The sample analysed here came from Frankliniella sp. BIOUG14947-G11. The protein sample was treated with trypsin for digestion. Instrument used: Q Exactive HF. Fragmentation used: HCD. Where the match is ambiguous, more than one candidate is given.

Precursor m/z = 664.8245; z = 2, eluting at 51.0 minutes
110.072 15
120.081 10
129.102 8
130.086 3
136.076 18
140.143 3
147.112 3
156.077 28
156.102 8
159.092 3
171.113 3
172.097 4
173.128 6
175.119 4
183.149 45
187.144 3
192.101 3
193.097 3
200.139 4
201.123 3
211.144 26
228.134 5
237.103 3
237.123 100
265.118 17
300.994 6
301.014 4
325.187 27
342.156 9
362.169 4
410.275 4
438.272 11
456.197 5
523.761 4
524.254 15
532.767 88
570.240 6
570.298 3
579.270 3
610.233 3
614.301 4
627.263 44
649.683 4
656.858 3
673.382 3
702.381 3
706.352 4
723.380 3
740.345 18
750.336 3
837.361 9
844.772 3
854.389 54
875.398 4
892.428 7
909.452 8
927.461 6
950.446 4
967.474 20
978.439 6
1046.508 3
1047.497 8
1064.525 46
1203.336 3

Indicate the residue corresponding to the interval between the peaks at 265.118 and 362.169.
gap=97.051; residue=proline (P); residue mass=97.053

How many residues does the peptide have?
11 amino acid residues.

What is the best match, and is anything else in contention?
  TYPLNLGNNWH	99%

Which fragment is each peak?
156.077 -> y1, 342.156 -> y2, 456.197 -> y3, 570.240 -> y4, 627.263 -> y5, 740.345 -> y6, 854.389 -> y7, 967.474 -> y8, 1064.525 -> y9, 532.767 -> y9^2, 614.301 -> y10^2, 265.118 -> b2, 362.169 -> b3, 702.381 -> b6, 610.233 -> y5-NH3, 837.361 -> y7-NH3, 950.446 -> y8-NH3, 1047.497 -> y9-NH3, 524.254 -> y9-NH3^2, 237.123 -> a2, 171.113 -> int. LG, 183.149 -> int. PL-CO, 200.139 -> int. LN-CO, 211.144 -> int. PL, 228.134 -> int. LN, 325.187 -> int. PLN, 438.272 -> int. PLNL, 110.072 -> H immonium, 136.076 -> Y immonium, 159.092 -> W immonium

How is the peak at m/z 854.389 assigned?
The peak at m/z 854.389 comes from y7, that is, the last 7 residues (NLGNNWH), charge 1+.

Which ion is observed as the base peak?
The peak at m/z 237.123 is a2: the first 2 residues (TY), charge 1+, minus CO.

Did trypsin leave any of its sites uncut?
No missed cleavages.